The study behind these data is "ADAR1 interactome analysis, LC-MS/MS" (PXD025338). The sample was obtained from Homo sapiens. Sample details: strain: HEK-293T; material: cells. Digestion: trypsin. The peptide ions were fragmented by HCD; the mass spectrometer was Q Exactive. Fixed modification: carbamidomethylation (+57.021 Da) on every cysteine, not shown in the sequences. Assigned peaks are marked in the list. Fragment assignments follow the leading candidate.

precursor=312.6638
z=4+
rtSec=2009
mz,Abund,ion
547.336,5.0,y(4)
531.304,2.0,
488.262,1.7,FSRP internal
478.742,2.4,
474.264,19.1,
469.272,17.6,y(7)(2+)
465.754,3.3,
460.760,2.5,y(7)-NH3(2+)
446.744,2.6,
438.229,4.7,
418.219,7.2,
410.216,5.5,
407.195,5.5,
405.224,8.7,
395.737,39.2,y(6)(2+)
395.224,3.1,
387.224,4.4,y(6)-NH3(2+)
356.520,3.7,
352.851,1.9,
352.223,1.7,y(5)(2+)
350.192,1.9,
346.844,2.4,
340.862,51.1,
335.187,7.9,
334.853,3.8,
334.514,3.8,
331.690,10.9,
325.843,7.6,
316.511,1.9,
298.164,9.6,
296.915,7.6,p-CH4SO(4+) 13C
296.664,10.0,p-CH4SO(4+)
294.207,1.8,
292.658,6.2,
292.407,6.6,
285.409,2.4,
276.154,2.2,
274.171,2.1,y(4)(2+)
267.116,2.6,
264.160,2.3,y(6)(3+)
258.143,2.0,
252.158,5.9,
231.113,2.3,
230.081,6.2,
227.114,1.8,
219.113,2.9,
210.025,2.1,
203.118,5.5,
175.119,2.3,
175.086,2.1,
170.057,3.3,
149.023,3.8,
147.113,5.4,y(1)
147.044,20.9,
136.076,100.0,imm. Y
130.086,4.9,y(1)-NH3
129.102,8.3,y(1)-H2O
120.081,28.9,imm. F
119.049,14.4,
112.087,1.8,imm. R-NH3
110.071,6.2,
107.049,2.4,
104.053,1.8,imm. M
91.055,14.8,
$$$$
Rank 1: YM[Oxidation]FSRPFRK 0.98
PTMs: oxidation on M2
Molecular formula: C58H86N16O13S
Precursor error: -1.6 ppm
Intensity explained: 46%
Backbone bonds with an ion: 5 of 8
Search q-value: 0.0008
Protein: Large ribosomal subunit protein eL21 (RPL21, P46778)
Position in protein: 13-21
Precursor neutral mass: 1246.626 Da
Stretches of unproven order: Y1-M2, P6-R8